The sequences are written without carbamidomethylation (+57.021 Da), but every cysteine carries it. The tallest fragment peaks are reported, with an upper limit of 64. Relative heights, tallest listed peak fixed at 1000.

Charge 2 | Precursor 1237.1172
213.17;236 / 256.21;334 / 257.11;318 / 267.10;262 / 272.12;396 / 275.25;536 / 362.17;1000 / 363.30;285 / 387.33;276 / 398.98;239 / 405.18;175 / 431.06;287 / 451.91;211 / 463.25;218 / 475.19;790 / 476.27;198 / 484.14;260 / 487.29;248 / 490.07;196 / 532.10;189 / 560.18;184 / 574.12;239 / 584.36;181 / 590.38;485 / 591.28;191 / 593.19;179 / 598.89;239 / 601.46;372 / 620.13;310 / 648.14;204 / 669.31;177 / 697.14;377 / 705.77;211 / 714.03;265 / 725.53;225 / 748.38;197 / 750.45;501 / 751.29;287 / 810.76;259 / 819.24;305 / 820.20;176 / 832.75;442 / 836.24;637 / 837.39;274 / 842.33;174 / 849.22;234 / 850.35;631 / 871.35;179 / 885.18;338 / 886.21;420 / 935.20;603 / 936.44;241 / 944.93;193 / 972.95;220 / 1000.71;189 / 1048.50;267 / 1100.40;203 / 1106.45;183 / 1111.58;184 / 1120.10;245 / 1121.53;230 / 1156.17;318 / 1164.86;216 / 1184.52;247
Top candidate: VRMPGGVSTPEQWLVMDDLSQK
P(correct): 99%
Could also be: nothing close
Modified residues: none; Formula: C107H173N29O34S2; Calculated monoisotopic mass: 2472.2141 Da; Backbone bonds with an ion: 12 of 21; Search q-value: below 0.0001; Protein match: Sulfite reductase [NADPH] hemoprotein beta-component (cysI, O32213); Position in protein: 82-103; Observed mass: 2472.220 Da; Residues whose order the peaks leave open: V1-R2, G5-V7, S8-E11, Q12-W13, M16-D17, Q21-K22
Matched peaks:
* 256.21 = b(2)
* 275.25 = y(2)
* 362.17 = y(3)
* 363.30 = y(3) 13C
* 387.33 = b(3)
* 475.19 = y(4)
* 476.27 = y(4) 13C
* 484.14 = b(4)
* 590.38 = y(5)
* 591.28 = y(5) 13C
* 669.31 = a(7)
* 697.14 = b(7)
* 836.24 = y(7)
* 837.39 = y(7) 13C
* 885.18 = b(9) or b(16)(2+)
* 935.20 = y(8)
* 1048.50 = y(9)
* 1111.58 = b(11)

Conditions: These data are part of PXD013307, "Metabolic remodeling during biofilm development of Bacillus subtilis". The sample derives from Bacillus subtilis subsp. subtilis NCIB 3610 = ATCC 6051 = DSM 10. Conditions of this sample: strain: NCIB 3610; material: pellicle biofilm cells; time: 28 h. Enzyme: trypsin. Fragmentation mode: HCD. Fragments were measured at unit resolution, so match them within 0.5 m/z.